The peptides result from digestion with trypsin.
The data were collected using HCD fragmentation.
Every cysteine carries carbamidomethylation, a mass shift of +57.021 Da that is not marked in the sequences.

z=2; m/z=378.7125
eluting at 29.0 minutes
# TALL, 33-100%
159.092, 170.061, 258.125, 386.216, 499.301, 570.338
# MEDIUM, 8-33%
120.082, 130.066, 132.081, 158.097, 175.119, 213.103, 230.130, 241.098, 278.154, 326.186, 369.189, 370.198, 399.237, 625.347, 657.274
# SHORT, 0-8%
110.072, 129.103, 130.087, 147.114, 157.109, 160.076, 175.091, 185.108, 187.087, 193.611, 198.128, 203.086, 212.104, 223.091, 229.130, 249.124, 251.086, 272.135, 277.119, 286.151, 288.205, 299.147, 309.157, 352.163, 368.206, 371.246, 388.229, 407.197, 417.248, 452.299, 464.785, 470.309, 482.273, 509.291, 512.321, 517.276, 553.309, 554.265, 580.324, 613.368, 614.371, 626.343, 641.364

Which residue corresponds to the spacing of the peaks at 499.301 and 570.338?
That is a gap of 71.037, so it matches alanine (A) (residue mass 71.037).

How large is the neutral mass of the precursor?
Result 755.410 Da; calc: (m/z − 1.00728) × 2.

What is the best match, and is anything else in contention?
WAIPNR, probability 95%

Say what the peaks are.
157.109 [y1-18], 159.092 [imm(W)], 175.119 [y1], 212.104 [internal PN], 230.130 [a2], 258.125 [b2], 272.135 [y2-17], 368.206 [y3-18], 369.189 [y3-17], 370.198 [p-17^2], 386.216 [y3], 482.273 [y4-17], 499.301 [y4], 553.309 [y5-17], 570.338 [y5]

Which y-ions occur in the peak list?
y1, y3, y4 and y5.

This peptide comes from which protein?
Protein BEX3 (BEX3, Q00994), residues 49 to 54 (not unique: other genes encoding it, 1).

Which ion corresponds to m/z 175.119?
m/z 175.119 represents y1, namely the last residue (R), charge 1+.

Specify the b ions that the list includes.
b2.